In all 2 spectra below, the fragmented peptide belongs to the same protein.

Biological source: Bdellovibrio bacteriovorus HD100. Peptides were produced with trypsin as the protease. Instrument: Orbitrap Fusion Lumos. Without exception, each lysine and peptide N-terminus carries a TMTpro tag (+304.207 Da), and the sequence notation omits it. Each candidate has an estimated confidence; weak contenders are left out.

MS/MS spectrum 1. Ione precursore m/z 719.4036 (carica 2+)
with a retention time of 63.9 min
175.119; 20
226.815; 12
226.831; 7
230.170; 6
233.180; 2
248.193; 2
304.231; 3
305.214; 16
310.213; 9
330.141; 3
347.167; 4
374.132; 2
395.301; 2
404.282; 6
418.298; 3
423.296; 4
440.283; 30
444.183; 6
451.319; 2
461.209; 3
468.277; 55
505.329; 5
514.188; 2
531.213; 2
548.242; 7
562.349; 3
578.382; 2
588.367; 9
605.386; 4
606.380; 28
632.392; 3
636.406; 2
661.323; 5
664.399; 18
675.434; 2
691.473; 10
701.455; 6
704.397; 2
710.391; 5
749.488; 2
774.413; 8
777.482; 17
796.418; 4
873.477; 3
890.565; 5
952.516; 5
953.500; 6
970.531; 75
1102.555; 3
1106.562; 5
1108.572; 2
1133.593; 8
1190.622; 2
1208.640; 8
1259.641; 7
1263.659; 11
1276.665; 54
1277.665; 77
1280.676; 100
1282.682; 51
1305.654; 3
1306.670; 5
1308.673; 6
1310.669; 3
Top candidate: YPVLLSNGDR
Assignment confidence: high
Next best: nothing close
Identified fragments:
y1 175.119
y3 347.167
y4 461.209
y5 548.242
y6 661.323
y7 774.413
y8 873.477
y9 970.531
b1 468.277
b3 664.399
b4 777.482
b5 890.565
y3-NH3 330.141
y4-NH3 444.183
y5-NH3 531.213
y9-H2O 952.516
y9-NH3 953.500
a1 440.283
a3 636.406
a4 749.488
internal-PVL 310.213
internal-SNGD 374.132
internal-PVLL 423.296
whole tag 305.214

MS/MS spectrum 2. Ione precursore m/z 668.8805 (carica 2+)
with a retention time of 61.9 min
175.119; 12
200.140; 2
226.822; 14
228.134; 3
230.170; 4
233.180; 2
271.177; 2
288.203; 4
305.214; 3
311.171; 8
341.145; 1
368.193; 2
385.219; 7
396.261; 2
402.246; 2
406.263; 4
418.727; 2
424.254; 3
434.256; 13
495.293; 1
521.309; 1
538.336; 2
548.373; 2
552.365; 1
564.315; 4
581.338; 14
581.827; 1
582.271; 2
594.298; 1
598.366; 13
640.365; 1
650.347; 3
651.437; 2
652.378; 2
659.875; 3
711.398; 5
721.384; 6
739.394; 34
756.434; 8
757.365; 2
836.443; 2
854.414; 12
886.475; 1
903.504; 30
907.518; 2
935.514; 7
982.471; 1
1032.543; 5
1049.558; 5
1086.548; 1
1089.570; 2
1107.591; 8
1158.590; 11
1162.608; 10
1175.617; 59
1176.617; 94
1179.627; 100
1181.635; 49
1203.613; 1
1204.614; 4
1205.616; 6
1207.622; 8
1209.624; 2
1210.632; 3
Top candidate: EFSAPVNLR
Assignment confidence: high
Next best: nothing close
Identified fragments:
y1 175.119
y2 288.203
y3 402.246
y5 598.366
y7 756.434
y8 903.504
b1 434.256
b4 739.394
b5 836.443
b6 935.514
b7 1049.558
y2-NH3 271.177
y3-NH3 385.219
y5-NH3 581.338
y6-NH3 652.378
y8-NH3 886.475
b3-H2O 650.347
b4-H2O 721.384
a1 406.263
a3 640.365
a4 711.398
a6 907.518
prec-H2O^2+ 659.875
internal-PVN 311.171
internal-PVNL 424.254
whole tag 305.214

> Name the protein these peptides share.
Aminopeptidase N (pepN, Q6MK88).

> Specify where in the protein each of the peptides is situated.
YPVLLSNGDR (150-159), EFSAPVNLR (537-545).

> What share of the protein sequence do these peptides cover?
They cover 2% of the protein, 19 of its 873 residues.